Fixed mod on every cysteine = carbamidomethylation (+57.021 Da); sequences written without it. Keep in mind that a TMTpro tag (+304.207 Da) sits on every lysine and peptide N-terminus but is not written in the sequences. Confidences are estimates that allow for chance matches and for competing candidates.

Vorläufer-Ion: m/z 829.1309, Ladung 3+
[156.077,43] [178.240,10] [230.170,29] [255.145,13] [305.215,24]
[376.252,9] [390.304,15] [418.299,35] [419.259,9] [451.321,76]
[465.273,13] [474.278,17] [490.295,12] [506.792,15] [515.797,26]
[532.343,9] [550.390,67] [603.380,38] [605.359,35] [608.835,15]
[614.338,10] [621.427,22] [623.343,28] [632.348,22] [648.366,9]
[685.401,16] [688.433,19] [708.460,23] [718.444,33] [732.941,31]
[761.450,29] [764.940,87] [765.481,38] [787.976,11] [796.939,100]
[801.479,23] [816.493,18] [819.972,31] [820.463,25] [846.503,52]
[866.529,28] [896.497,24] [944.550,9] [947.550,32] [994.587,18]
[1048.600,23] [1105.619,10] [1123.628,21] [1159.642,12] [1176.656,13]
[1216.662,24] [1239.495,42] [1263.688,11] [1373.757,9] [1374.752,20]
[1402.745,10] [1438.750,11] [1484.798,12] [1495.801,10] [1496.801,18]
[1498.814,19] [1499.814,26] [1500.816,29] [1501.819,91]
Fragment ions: y1 +K 451.321; y2 +V 550.390; y3 +A 621.427; y4 +S 708.460; y5 +G 765.481; y6 +T 866.529; y8 +GA 994.587; y9 +E 1123.628; b1 +A 376.252; b3 +TQ 605.359; b4 +L 718.444; b5 +Q 846.503; b6 +T 947.550; b7 +T 1048.600; b8 +Q 1176.656; b9 +S 1263.688; y9-H2O 1105.619; whole tag 305.215
Top candidate: ATQLQTTQSVEGATGSAVK, probability 0.99
PTMs: only the fixed ones
Elemental formula: C93[13C]14H183N25[15N]4O37
Calculated monoisotopic mass: 2484.3681 Da
Precursor error: +1.1 ppm
Bond coverage: 16 of 18
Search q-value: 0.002
Source protein: Ubiquitin-associated protein 2-like (UBAP2L, Q14157)
Position in protein: 626-644
Protein's organism: Homo sapiens
Neutral mass: 2484.371 Da
Peptide ends: one end was not made by the enzyme

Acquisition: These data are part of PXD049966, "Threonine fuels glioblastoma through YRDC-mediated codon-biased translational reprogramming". The sample material stems from Homo sapiens. Sample conditions: strain: GSC456; material: glioblastoma stem cells; health: glioblastoma; fraction: 04. The digest was prepared with trypsin. Tandem mass spectra were obtained on Orbitrap Fusion Lumos by means of HCD fragmentation.